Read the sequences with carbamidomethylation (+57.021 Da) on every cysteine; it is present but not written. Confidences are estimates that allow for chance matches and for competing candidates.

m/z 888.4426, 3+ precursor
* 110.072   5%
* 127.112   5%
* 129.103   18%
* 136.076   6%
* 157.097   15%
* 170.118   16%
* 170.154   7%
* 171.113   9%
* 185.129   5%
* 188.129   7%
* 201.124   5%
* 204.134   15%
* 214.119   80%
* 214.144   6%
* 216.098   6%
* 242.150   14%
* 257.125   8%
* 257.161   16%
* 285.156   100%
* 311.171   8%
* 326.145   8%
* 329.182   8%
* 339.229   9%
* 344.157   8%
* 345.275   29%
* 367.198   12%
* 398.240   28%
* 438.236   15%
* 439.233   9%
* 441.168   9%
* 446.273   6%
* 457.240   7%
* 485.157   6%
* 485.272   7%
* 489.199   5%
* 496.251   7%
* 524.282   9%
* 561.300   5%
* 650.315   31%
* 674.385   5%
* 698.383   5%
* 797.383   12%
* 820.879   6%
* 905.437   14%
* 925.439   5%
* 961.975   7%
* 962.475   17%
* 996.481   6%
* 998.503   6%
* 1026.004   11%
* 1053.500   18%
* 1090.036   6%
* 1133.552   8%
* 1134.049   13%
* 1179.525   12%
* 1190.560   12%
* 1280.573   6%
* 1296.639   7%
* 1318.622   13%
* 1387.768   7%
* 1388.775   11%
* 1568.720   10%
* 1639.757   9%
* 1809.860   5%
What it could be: {"[Carbamyl]-LGALSGAGALGLASYGAHGAQFPDAYGK": "90%"}
Elemental formula: C119H179N33O37
Calculated monoisotopic mass: 2662.3140 Da
Backbone bonds with an ion: 20 of 27
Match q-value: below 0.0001
Source protein: Transmembrane protein 256 (Tmem256, Q5F285)
Location: 11-38
Protein's organism: Mus musculus
Fragment annotation: y2 (204.134) | y3 (367.198) | y4 (438.236) | y6 (650.315) | y7 (797.383) | y8 (925.439) | y9 (996.481) | y10 (1053.500) | y11 (1190.560) | y13 (1318.622) | y15 (1568.720) | y16 (1639.757) | y18 (1809.860) | y18^2 (905.437) | y19^2 (961.975) | y21^2 (1026.004) | y23^2 (1090.036) | y24^2 (1133.552) | b1 (157.097) | b2 (214.119) | b3 (285.156) | b4 (398.240) | b5 (485.272) | b6-H2O (524.282) | b22-H2O^2 (998.503) | a1 (129.103) | a3 (257.161) | internal LG (171.113) | internal AL (185.129) | internal LS (201.124) | internal SGA (216.098) | internal GAL (242.150) | internal GAQ (257.125) | internal GALS (329.182) | imm(H) (110.072) | imm(Y) (136.076) | y24^2 13C (1134.049)

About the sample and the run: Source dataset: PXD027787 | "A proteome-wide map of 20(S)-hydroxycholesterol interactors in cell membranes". The sample material stems from Mus musculus. Conditions of this sample: strain: NIH3T3; material: cell lysate; extract: biotinylated 20(S)-hydroxycholesterol probe pulldown. The proteins were cleaved with trypsin. Fragmentation used: HCD.